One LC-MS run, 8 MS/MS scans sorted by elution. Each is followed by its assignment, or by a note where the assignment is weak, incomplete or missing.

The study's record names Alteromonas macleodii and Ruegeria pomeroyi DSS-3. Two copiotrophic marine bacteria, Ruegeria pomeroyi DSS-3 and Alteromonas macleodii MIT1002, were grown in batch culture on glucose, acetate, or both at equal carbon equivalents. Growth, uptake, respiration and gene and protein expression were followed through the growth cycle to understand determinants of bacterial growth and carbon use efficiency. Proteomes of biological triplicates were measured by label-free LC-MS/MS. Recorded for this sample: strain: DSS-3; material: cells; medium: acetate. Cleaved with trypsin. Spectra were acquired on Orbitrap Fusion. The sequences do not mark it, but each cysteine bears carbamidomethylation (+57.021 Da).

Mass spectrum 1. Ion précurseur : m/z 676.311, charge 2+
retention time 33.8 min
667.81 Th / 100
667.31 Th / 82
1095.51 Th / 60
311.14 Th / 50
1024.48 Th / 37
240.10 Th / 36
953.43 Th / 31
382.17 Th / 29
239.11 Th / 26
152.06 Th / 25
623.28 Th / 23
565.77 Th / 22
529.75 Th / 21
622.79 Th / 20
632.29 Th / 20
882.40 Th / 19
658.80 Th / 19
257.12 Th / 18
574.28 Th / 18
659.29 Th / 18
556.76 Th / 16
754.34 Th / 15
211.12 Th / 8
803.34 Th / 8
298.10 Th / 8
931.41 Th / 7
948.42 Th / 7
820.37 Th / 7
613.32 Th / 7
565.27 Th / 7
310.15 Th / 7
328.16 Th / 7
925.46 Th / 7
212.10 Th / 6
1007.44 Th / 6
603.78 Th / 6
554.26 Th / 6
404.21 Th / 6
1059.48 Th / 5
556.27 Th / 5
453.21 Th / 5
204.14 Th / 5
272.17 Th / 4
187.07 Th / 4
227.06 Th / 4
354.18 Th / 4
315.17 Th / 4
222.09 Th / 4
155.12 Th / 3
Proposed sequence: QQAAAQAEQKADA + a sodium ion in place of a proton (+21.982 Da) (site open)
Reliability: 90%
Source protein: Protein-export protein SecB (secB, Q5LLN4)
Fragment ions:
667.81 Th / 100 p-NH3 2+
667.31 Th / 82 p-H2O 2+
1095.51 Th / 60 y(11)
311.14 Th / 50 b(3)-NH3
1024.48 Th / 37 ?
240.10 Th / 36 b(2)-NH3
953.43 Th / 31 y(9)
382.17 Th / 29 b(4)-NH3
239.11 Th / 26 b(2)-H2O
152.06 Th / 25 ?
623.28 Th / 23 b(12)-NH3 2+
565.77 Th / 22 ?
529.75 Th / 21 ?
622.79 Th / 20 b(12)-H2O 2+
632.29 Th / 20 ?
882.40 Th / 19 y(8)
658.80 Th / 19 ?
257.12 Th / 18 b(2)
574.28 Th / 18 ?
659.29 Th / 18 ?
556.76 Th / 16 ?
754.34 Th / 15 y(7)
211.12 Th / 8 ?
803.34 Th / 8 ?
298.10 Th / 8 y(3)
931.41 Th / 7 ?
948.42 Th / 7 ?
820.37 Th / 7 ?
613.32 Th / 7 ?
565.27 Th / 7 ?
310.15 Th / 7 b(3)-H2O
328.16 Th / 7 b(3)
925.46 Th / 7 ?
212.10 Th / 6 ?
1007.44 Th / 6 y(10)-NH3
603.78 Th / 6 y(12)-NH3 2+
554.26 Th / 6 y(5)
404.21 Th / 6 ?
1059.48 Th / 5 ?
556.27 Th / 5 ?
453.21 Th / 5 b(5)-NH3
204.14 Th / 5 ?
272.17 Th / 4 ?
187.07 Th / 4 ?
227.06 Th / 4 y(2)
354.18 Th / 4 ?
315.17 Th / 4 ?
222.09 Th / 4 ?
155.12 Th / 3 ?

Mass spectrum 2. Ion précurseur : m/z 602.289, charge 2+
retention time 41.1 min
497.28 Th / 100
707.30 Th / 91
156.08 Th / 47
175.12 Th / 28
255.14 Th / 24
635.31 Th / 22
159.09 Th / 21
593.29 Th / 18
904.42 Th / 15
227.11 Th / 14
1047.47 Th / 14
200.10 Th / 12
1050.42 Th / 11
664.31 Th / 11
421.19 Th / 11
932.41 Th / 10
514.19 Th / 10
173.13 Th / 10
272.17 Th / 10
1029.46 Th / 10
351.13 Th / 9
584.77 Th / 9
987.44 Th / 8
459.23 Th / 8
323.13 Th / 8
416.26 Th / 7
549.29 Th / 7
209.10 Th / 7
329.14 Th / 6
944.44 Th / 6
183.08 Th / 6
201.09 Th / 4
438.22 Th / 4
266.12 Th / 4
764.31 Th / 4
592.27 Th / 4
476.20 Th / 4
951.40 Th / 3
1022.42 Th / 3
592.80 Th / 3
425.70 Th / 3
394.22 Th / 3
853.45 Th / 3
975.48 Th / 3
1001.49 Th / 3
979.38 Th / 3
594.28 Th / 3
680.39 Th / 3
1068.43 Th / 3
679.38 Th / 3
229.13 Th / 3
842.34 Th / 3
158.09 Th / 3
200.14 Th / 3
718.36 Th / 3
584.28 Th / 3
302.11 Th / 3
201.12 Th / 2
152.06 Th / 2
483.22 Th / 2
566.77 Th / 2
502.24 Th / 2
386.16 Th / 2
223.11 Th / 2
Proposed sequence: AQELQDGPAPR with a sodium ion in place of a proton (+21.982 Da) (unlocalised)
Reliability: 90%
Source protein: Small ribosomal subunit protein uS3 (rpsC, Q5LW56)
Fragment ions:
497.28 Th / 100 y(5)
707.30 Th / 91 b(6)
156.08 Th / 47 ?
175.12 Th / 28 y(1)
255.14 Th / 24 y(2)-NH3
635.31 Th / 22 ?
159.09 Th / 21 ?
593.29 Th / 18 p-H2O 2+
904.42 Th / 15 a(9)
227.11 Th / 14 ?
1047.47 Th / 14 ?
200.10 Th / 12 b(2)
1050.42 Th / 11 ?
664.31 Th / 11 ?
421.19 Th / 11 ?
932.41 Th / 10 b(9)
514.19 Th / 10 ?
173.13 Th / 10 ?
272.17 Th / 10 y(2)
1029.46 Th / 10 b(10)
351.13 Th / 9 b(3)
584.77 Th / 9 ?
987.44 Th / 8 y(9)-NH3
459.23 Th / 8 ?
323.13 Th / 8 a(3)
416.26 Th / 7 ?
549.29 Th / 7 ?
209.10 Th / 7 ?
329.14 Th / 6 ?
944.44 Th / 6 ?
183.08 Th / 6 b(2)-NH3
201.09 Th / 4 ?
438.22 Th / 4 ?
266.12 Th / 4 ?
764.31 Th / 4 b(7)
592.27 Th / 4 b(5)
476.20 Th / 4 ?
951.40 Th / 3 ?
1022.42 Th / 3 ?
592.80 Th / 3 ?
425.70 Th / 3 ?
394.22 Th / 3 ?
853.45 Th / 3 y(8)
975.48 Th / 3 ?
1001.49 Th / 3 ?
979.38 Th / 3 ?
594.28 Th / 3 ?
680.39 Th / 3 ?
1068.43 Th / 3 ?
679.38 Th / 3 ?
229.13 Th / 3 ?
842.34 Th / 3 ?
158.09 Th / 3 y(1)-NH3
200.14 Th / 3 ?
718.36 Th / 3 ?
584.28 Th / 3 ?
302.11 Th / 3 ?
201.12 Th / 2 ?
152.06 Th / 2 ?
483.22 Th / 2 ?
566.77 Th / 2 y(10) 2+
502.24 Th / 2 ?
386.16 Th / 2 ?
223.11 Th / 2 ?

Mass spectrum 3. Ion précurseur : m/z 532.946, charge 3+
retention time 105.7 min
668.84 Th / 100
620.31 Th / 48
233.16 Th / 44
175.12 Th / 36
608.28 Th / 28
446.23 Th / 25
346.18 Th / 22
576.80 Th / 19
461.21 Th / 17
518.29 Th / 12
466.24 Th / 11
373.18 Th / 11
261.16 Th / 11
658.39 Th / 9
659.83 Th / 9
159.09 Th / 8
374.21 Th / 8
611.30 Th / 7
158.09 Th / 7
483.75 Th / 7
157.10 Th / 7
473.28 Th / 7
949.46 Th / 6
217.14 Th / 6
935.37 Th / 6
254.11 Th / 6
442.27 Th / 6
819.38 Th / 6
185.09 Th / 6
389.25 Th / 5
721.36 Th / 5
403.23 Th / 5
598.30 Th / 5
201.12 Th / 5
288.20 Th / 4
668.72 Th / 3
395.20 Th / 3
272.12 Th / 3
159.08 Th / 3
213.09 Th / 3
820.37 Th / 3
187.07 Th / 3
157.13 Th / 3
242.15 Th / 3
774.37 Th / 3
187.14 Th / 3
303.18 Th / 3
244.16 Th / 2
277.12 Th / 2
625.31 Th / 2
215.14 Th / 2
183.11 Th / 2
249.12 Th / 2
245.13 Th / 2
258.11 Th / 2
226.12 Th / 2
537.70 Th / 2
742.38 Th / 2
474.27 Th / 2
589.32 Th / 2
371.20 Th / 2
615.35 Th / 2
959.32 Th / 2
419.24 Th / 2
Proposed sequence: LFPSSVPLTDELTR and a sodium ion in place of a proton (+21.982 Da), position not fixed by the fragments
Reliability: 90%
Source protein: ErfK/YbiS/YcfS/YnhG family protein/Tat domain protein (SPO0075, Q5LWL8)
Fragment ions:
668.84 Th / 100 y(12) 2+
620.31 Th / 48 y(11) 2+
233.16 Th / 44 a(2)
175.12 Th / 36 y(1)
608.28 Th / 28 ?
446.23 Th / 25 y(12) 3+
346.18 Th / 22 ?
576.80 Th / 19 y(10) 2+
461.21 Th / 17 ?
518.29 Th / 12 y(4)
466.24 Th / 11 ?
373.18 Th / 11 ?
261.16 Th / 11 b(2)
658.39 Th / 9 ?
659.83 Th / 9 y(12)-H2O 2+
159.09 Th / 8 ?
374.21 Th / 8 ?
611.30 Th / 7 y(11)-H2O 2+
158.09 Th / 7 y(1)-NH3
483.75 Th / 7 y(8) 2+
157.10 Th / 7 int(PS-CO)
473.28 Th / 7 ?
949.46 Th / 6 y(8)-NH3
217.14 Th / 6 int(FP-CO)
935.37 Th / 6 ?
254.11 Th / 6 int(PSS-H2O)
442.27 Th / 6 ?
819.38 Th / 6 ?
185.09 Th / 6 int(PS)
389.25 Th / 5 y(3)
721.36 Th / 5 ?
403.23 Th / 5 ?
598.30 Th / 5 ?
201.12 Th / 5 ?
288.20 Th / 4 ?
668.72 Th / 3 ?
395.20 Th / 3 ?
272.12 Th / 3 int(PSS)
159.08 Th / 3 ?
213.09 Th / 3 ?
820.37 Th / 3 ?
187.07 Th / 3 ?
157.13 Th / 3 ?
242.15 Th / 3 ?
774.37 Th / 3 ?
187.14 Th / 3 int(LT-CO)
303.18 Th / 3 ?
244.16 Th / 2 ?
277.12 Th / 2 ?
625.31 Th / 2 ?
215.14 Th / 2 int(LT)
183.11 Th / 2 ?
249.12 Th / 2 ?
245.13 Th / 2 int(FP)
258.11 Th / 2 ?
226.12 Th / 2 ?
537.70 Th / 2 ?
742.38 Th / 2 y(13) 2+
474.27 Th / 2 ?
589.32 Th / 2 ?
371.20 Th / 2 int(PSSV)
615.35 Th / 2 ?
959.32 Th / 2 ?
419.24 Th / 2 ?

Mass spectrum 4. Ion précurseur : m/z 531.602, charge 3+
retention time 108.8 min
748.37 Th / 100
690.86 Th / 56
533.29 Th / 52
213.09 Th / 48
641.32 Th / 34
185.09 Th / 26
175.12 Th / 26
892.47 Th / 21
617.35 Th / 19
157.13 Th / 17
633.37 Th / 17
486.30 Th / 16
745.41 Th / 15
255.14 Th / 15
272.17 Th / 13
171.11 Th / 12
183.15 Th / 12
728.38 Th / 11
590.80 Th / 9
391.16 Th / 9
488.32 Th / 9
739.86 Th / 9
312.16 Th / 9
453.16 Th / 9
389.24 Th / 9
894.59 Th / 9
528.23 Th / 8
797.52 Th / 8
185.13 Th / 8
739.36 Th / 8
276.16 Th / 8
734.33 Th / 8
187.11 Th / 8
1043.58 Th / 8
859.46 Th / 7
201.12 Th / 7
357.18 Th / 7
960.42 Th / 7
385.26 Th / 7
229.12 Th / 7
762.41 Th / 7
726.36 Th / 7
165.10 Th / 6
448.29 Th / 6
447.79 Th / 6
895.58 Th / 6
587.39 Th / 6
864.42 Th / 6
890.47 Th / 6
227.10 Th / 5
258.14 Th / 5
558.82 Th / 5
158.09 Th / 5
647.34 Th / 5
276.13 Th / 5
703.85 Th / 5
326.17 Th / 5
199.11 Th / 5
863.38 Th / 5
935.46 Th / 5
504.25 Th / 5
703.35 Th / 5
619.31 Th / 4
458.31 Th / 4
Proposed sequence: PDVTDIAPEFTLPR, carrying a sodium ion in place of a proton (+21.982 Da) at an undetermined site
Reliability: 90%
Source protein: thioredoxin-dependent peroxiredoxin (SPO2228, Q5LRA1)
Fragment ions:
748.37 Th / 100 y(13) 2+
690.86 Th / 56 y(12) 2+
533.29 Th / 52 ?
213.09 Th / 48 b(2)
641.32 Th / 34 y(11) 2+
185.09 Th / 26 a(2)
175.12 Th / 26 y(1)
892.47 Th / 21 ?
617.35 Th / 19 ?
157.13 Th / 17 int(IA-CO)
633.37 Th / 17 y(5)
486.30 Th / 16 y(4)
745.41 Th / 15 ?
255.14 Th / 15 y(2)-NH3
272.17 Th / 13 y(2)
171.11 Th / 12 ?
183.15 Th / 12 ?
728.38 Th / 11 ?
590.80 Th / 9 y(10) 2+
391.16 Th / 9 ?
488.32 Th / 9 ?
739.86 Th / 9 y(13)-NH3 2+
312.16 Th / 9 b(3)
453.16 Th / 9 int(DVTD(na))
389.24 Th / 9 ?
894.59 Th / 9 ?
528.23 Th / 8 ?
797.52 Th / 8 ?
185.13 Th / 8 int(IA)
739.36 Th / 8 y(13)-H2O 2+
276.16 Th / 8 ?
734.33 Th / 8 b(7)
187.11 Th / 8 ?
1043.58 Th / 8 y(9)
859.46 Th / 7 y(7)
201.12 Th / 7 int(VT)
357.18 Th / 7 ?
960.42 Th / 7 b(9)
385.26 Th / 7 y(3)
229.12 Th / 7 ?
762.41 Th / 7 y(6)
726.36 Th / 7 ?
165.10 Th / 6 ?
448.29 Th / 6 ?
447.79 Th / 6 ?
895.58 Th / 6 ?
587.39 Th / 6 ?
864.42 Th / 6 ?
890.47 Th / 6 ?
227.10 Th / 5 int(PE)
258.14 Th / 5 ?
558.82 Th / 5 ?
158.09 Th / 5 y(1)-NH3
647.34 Th / 5 ?
276.13 Th / 5 ?
703.85 Th / 5 ?
326.17 Th / 5 ?
199.11 Th / 5 int(PE-CO)
863.38 Th / 5 ?
935.46 Th / 5 ?
504.25 Th / 5 ?
703.35 Th / 5 ?
619.31 Th / 4 ?
458.31 Th / 4 ?

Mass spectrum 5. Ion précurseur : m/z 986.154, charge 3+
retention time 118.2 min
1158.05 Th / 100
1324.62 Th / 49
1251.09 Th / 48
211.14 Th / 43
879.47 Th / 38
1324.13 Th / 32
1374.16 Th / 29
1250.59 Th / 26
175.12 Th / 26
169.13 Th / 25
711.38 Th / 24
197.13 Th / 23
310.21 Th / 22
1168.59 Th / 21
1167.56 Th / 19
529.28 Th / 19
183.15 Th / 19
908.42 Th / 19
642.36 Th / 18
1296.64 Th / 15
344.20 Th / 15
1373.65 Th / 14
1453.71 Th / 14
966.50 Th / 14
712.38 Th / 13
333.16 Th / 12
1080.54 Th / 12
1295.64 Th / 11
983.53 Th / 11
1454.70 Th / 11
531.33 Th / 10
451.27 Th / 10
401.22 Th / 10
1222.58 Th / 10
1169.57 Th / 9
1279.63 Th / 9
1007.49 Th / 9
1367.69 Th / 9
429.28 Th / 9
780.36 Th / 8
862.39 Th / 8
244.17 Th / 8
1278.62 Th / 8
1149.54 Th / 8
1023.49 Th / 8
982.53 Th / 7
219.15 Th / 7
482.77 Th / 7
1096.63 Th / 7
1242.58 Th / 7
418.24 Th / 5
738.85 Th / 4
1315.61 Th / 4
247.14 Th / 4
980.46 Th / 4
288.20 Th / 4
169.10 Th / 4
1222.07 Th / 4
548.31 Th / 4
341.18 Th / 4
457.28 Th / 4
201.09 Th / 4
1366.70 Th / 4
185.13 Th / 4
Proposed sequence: LPVFGQPATALAEADSAQSNSPAPYYLR + a sodium ion in place of a proton (+21.982 Da) (site open)
Reliability: 90%
Source protein: Homoserine dehydrogenase (hom, Q5LSN3)
Fragment ions:
1158.05 Th / 100 y(22) 2+
1324.62 Th / 49 ?
1251.09 Th / 48 y(24) 2+ isotope
211.14 Th / 43 b(2)
879.47 Th / 38 y(7)
1324.13 Th / 32 y(25) 2+
1374.16 Th / 29 y(26) 2+ isotope
1250.59 Th / 26 y(24) 2+
175.12 Th / 26 y(1)
169.13 Th / 25 int(PV-CO)
711.38 Th / 24 y(5)
197.13 Th / 23 int(PV)
310.21 Th / 22 b(3)
1168.59 Th / 21 ?
1167.56 Th / 19 y(10)
529.28 Th / 19 int(PVFGQ)
183.15 Th / 19 a(2)
908.42 Th / 19 ?
642.36 Th / 18 b(6)
1296.64 Th / 15 y(11) isotope
344.20 Th / 15 int(PVF)
1373.65 Th / 14 y(26) 2+
1453.71 Th / 14 y(13)
966.50 Th / 14 y(8)
712.38 Th / 13 ?
333.16 Th / 12 int(FGQ)
1080.54 Th / 12 y(9)
1295.64 Th / 11 y(11)
983.53 Th / 11 ?
1454.70 Th / 11 ?
531.33 Th / 10 ?
451.27 Th / 10 y(3)
401.22 Th / 10 int(PVFG)
1222.58 Th / 10 y(23) 2+ isotope
1169.57 Th / 9 ?
1279.63 Th / 9 y(11)-NH3 isotope
1007.49 Th / 9 ?
1367.69 Th / 9 ?
429.28 Th / 9 a(4)
780.36 Th / 8 ?
862.39 Th / 8 ?
244.17 Th / 8 ?
1278.62 Th / 8 y(11)-NH3
1149.54 Th / 8 y(22)-NH3 2+
1023.49 Th / 8 y(19) 2+
982.53 Th / 7 b(10)
219.15 Th / 7 int(VF-CO)
482.77 Th / 7 ?
1096.63 Th / 7 ?
1242.58 Th / 7 ?
418.24 Th / 5 ?
738.85 Th / 4 ?
1315.61 Th / 4 y(25)-NH3 2+
247.14 Th / 4 int(VF)
980.46 Th / 4 ?
288.20 Th / 4 y(2)
169.10 Th / 4 int(PA)
1222.07 Th / 4 y(23) 2+
548.31 Th / 4 ?
341.18 Th / 4 int(PATA)
457.28 Th / 4 b(4)
201.09 Th / 4 ?
1366.70 Th / 4 ?
185.13 Th / 4 int(AL)

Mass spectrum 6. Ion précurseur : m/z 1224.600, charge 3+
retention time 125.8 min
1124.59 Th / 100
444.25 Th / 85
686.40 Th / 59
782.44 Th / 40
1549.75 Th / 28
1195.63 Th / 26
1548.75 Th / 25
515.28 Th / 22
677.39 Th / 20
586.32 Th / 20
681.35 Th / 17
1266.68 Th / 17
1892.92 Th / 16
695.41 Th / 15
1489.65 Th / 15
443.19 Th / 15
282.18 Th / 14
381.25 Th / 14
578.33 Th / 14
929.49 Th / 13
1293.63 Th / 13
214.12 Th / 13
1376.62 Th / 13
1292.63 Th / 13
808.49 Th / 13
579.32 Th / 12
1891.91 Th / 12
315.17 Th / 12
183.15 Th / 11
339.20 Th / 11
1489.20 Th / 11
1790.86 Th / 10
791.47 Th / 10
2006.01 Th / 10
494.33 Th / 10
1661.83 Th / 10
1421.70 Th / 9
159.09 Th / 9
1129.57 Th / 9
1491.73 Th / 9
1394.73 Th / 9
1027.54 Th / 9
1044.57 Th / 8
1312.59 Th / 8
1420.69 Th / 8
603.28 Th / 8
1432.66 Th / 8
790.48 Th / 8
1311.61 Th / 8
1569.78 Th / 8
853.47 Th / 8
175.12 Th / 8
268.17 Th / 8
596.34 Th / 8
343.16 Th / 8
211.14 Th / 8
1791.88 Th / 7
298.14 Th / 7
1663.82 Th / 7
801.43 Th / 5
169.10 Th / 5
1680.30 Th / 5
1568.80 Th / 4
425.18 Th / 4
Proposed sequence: VNTPIAVLLEDGESADDIASASSGAAAPSSAPVAAPAEK with a sodium ion in place of a proton (+21.982 Da) (unlocalised)
Reliability: 40%
Fragment ions:
1124.59 Th / 100 y(12)
444.25 Th / 85 y(4)
686.40 Th / 59 ?
782.44 Th / 40 y(8)
1549.75 Th / 28 ?
1195.63 Th / 26 y(13)
1548.75 Th / 25 ?
515.28 Th / 22 y(5)
677.39 Th / 20 b(7)-H2O
586.32 Th / 20 y(6)
681.35 Th / 17 ?
1266.68 Th / 17 y(14)
1892.92 Th / 16 ?
695.41 Th / 15 b(7)
1489.65 Th / 15 ?
443.19 Th / 15 ?
282.18 Th / 14 int(PIA)
381.25 Th / 14 int(PIAV)
578.33 Th / 14 b(6)-H2O
929.49 Th / 13 ?
1293.63 Th / 13 ?
214.12 Th / 13 b(2)
1376.62 Th / 13 ?
1292.63 Th / 13 ?
808.49 Th / 13 b(8)
579.32 Th / 12 ?
1891.91 Th / 12 ?
315.17 Th / 12 b(3)
183.15 Th / 11 int(PI-CO)
339.20 Th / 11 int(APVA)
1489.20 Th / 11 y(32) 2+
1790.86 Th / 10 ?
791.47 Th / 10 b(8)-NH3
2006.01 Th / 10 ?
494.33 Th / 10 int(PIAVL)
1661.83 Th / 10 ?
1421.70 Th / 9 ?
159.09 Th / 9 ?
1129.57 Th / 9 ?
1491.73 Th / 9 ?
1394.73 Th / 9 y(16)
1027.54 Th / 9 y(11)
1044.57 Th / 8 ?
1312.59 Th / 8 ?
1420.69 Th / 8 ?
603.28 Th / 8 ?
1432.66 Th / 8 y(31) 2+
790.48 Th / 8 b(8)-H2O
1311.61 Th / 8 ?
1569.78 Th / 8 ?
853.47 Th / 8 y(9)
175.12 Th / 8 ?
268.17 Th / 8 int(APV)
596.34 Th / 8 b(6)
343.16 Th / 8 int(APSS)
211.14 Th / 8 int(PI)
1791.88 Th / 7 ?
298.14 Th / 7 b(3)-NH3
1663.82 Th / 7 ?
801.43 Th / 5 ?
169.10 Th / 5 int(AP)
1680.30 Th / 5 ?
1568.80 Th / 4 y(18)
425.18 Th / 4 ?

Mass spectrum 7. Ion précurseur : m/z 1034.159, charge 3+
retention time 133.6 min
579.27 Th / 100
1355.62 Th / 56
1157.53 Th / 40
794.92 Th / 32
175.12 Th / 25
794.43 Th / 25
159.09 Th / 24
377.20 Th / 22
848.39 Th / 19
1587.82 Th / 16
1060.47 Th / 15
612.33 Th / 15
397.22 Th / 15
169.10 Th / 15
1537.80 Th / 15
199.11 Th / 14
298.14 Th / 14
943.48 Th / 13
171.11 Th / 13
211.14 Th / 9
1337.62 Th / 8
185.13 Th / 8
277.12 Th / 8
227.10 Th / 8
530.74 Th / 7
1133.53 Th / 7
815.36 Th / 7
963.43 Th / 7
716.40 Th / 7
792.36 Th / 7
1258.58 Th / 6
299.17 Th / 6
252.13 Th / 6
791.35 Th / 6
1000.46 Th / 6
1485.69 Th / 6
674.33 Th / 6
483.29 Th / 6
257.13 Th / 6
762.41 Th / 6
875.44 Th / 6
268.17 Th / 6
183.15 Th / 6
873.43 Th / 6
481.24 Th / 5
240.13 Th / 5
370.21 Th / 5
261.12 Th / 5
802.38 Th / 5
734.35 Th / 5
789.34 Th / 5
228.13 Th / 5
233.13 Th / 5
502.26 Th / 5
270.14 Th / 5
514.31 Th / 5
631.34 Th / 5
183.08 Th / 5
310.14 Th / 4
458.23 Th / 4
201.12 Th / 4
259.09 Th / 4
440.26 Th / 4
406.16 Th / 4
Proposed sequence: LGQALEPYAPLWFEEPTPPDNLEDMAR picked at isotope +1
Reliability: 99%
Explained intensity: 69%
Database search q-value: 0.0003
Source protein: Mandelate racemase/muconate lactonizing enzyme family protein (SPOA0428, Q5LKF3)
Order taken from the database: L1-G2, P7-A9, P10-E15, L22-D24, M25-A26
Fragment ions:
579.27 Th / 100 y(10) 2+
1355.62 Th / 56 y(12)
1157.53 Th / 40 y(10)
794.92 Th / 32 ?
175.12 Th / 25 y(1)
794.43 Th / 25 ?
159.09 Th / 24 W immonium
377.20 Th / 22 y(3)
848.39 Th / 19 y(7)
1587.82 Th / 16 ?
1060.47 Th / 15 y(9)
612.33 Th / 15 b(6)
397.22 Th / 15 int(PLW)
169.10 Th / 15 int(AP)
1537.80 Th / 15 ?
199.11 Th / 14 int(PT)
298.14 Th / 14 ?
943.48 Th / 13 b(9)
171.11 Th / 13 b(2)
211.14 Th / 9 int(PL)
1337.62 Th / 8 y(12)-H2O
185.13 Th / 8 int(AL)
277.12 Th / 8 int(FE)
227.10 Th / 8 int(EP)
530.74 Th / 7 y(9) 2+
1133.53 Th / 7 ?
815.36 Th / 7 ?
963.43 Th / 7 y(8)
716.40 Th / 7 ?
792.36 Th / 7 ?
1258.58 Th / 6 y(11)
299.17 Th / 6 b(3)
252.13 Th / 6 ?
791.35 Th / 6 ?
1000.46 Th / 6 ?
1485.69 Th / 6 ?
674.33 Th / 6 ?
483.29 Th / 6 b(5)
257.13 Th / 6 int(GQA)
762.41 Th / 6 ?
875.44 Th / 6 ?
268.17 Th / 6 ?
183.15 Th / 6 int(PL-CO)
873.43 Th / 6 ?
481.24 Th / 5 ?
240.13 Th / 5 ?
370.21 Th / 5 b(4)
261.12 Th / 5 int(PY)
802.38 Th / 5 int(PLWFEE)
734.35 Th / 5 y(6)
789.34 Th / 5 ?
228.13 Th / 5 int(NL)
233.13 Th / 5 int(PY-CO)
502.26 Th / 5 ?
270.14 Th / 5 ?
514.31 Th / 5 ?
631.34 Th / 5 ?
183.08 Th / 5 ?
310.14 Th / 4 int(PPD)
458.23 Th / 4 ?
201.12 Th / 4 ?
259.09 Th / 4 int(EE)
440.26 Th / 4 ?
406.16 Th / 4 int(FEE)

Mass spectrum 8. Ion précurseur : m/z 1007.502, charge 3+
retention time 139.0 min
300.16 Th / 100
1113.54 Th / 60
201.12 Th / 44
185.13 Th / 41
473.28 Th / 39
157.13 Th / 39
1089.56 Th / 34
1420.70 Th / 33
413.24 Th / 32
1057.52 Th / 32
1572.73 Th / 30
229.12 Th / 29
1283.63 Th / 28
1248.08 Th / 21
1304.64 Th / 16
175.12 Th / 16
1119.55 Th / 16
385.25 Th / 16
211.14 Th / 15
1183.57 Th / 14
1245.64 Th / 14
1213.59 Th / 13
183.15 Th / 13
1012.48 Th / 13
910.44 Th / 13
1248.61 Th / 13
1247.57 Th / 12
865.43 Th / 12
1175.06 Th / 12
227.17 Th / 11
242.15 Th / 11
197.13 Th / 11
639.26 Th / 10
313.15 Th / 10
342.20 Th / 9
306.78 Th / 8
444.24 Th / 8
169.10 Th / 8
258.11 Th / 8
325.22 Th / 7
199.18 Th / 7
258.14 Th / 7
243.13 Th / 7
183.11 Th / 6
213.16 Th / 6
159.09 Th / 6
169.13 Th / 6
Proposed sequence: unknown